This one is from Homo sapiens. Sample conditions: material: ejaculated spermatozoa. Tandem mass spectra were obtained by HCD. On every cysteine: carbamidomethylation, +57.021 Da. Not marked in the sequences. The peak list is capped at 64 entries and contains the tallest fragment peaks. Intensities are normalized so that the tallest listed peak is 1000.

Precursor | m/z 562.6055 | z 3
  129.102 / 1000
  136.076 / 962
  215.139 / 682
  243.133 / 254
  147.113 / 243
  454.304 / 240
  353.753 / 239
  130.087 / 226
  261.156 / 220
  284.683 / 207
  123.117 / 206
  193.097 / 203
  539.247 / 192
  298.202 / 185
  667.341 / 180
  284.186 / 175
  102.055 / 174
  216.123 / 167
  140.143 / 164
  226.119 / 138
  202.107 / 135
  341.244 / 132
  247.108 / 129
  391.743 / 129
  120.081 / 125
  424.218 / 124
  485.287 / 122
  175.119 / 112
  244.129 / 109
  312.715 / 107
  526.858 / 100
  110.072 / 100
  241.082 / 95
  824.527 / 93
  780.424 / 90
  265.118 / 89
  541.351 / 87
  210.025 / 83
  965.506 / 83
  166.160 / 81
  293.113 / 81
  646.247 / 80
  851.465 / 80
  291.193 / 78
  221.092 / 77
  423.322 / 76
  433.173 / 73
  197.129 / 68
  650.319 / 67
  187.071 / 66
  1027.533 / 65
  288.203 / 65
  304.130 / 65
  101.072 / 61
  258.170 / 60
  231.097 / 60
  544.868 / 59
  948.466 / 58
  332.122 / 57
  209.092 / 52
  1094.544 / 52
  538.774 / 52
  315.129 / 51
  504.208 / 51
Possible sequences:
- LEEGYENAIKDYNK - 0.99
PTMs: none
Calculated monoisotopic mass: 1684.7944 Da
Order taken from the database: L1-E2, E3-Y5
Assigned peaks:
102.06 → imm. E
129.10 → y1-H2O
130.09 → y1-NH3
136.08 → imm. Y
147.11 → y1
215.14 → a2
243.13 → b2
244.13 → y2-NH3
261.16 → y2
315.13 → ENA internal
424.22 → y3
538.77 → y9-H2O++
539.25 → y4
650.32 → y5-NH3
667.34 → y5
780.42 → y6
851.47 → y7
965.51 → y8
1094.54 → y9